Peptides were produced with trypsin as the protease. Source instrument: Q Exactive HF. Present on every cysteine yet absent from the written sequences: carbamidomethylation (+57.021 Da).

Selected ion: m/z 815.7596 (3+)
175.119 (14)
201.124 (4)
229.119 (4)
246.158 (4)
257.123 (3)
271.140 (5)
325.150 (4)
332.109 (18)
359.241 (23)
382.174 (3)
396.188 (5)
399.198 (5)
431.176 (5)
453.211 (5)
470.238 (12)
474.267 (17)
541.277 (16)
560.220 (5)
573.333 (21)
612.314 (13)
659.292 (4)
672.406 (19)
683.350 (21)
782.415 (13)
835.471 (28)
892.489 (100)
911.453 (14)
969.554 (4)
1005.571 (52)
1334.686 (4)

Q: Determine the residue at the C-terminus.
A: The residue is arginine (R).

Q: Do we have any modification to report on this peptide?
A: None.

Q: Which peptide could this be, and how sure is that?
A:
1. AAQQAAAAVEVTDDVLGYVVDLAR, probability 99%

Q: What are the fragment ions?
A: 175.119 y1 | 246.158 y2 | 359.241 y3 | 474.267 y4 | 573.333 y5 | 672.406 y6 | 835.471 y7 | 892.489 y8 | 1005.571 y9 | 1334.686 y12 | 271.140 b3 | 399.198 b4 | 470.238 b5 | 541.277 b6 | 612.314 b7 | 683.350 b8 | 782.415 b9 | 911.453 b10 | 382.174 b4-NH3 | 453.211 b5-NH3 | 201.124 VT internal | 229.119 VE internal | 257.123 QQ internal | 332.109 TDD internal | 431.176 VTDD internal